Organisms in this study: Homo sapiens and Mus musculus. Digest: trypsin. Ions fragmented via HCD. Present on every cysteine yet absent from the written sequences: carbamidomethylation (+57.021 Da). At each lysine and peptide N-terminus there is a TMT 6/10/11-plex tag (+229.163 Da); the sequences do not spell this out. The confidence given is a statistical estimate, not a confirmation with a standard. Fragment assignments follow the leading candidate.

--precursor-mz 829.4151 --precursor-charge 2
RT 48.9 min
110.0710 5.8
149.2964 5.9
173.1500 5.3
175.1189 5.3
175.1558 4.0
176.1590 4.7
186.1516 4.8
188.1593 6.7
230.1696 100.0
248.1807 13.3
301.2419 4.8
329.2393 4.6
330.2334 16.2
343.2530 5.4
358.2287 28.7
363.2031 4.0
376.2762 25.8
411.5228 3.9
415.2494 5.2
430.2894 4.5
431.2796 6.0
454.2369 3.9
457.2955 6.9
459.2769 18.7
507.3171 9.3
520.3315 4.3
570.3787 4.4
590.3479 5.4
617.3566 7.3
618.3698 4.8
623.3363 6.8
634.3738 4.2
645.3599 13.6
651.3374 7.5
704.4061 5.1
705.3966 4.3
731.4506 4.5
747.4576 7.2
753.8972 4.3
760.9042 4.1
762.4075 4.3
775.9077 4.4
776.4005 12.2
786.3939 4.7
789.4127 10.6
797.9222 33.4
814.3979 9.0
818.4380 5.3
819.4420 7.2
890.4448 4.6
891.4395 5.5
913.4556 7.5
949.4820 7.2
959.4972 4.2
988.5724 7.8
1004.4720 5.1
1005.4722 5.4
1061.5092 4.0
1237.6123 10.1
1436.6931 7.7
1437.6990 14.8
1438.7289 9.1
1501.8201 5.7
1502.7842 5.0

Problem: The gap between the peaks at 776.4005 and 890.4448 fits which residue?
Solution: For a gap of 114.0443, the match is asparagine (N), with residue mass 114.0429.

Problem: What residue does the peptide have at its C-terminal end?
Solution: Lysine [K].

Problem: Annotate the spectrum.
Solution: 376.2762 y1, 507.3171 y2, 358.2287 b1, 459.2769 b2, 645.3599 b3, 776.4005 b4, 890.4448 b5, 1004.4720 b6, 818.4380 y5-CH4SO, 949.4820 y6-CH4SO, 330.2334 a1, 431.2796 a2, 617.3566 a3, 230.1696 cleaved tag, 1005.4722 b6 M+1

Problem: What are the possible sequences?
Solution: QTWMNNM[Oxidation]MK, probability 0.95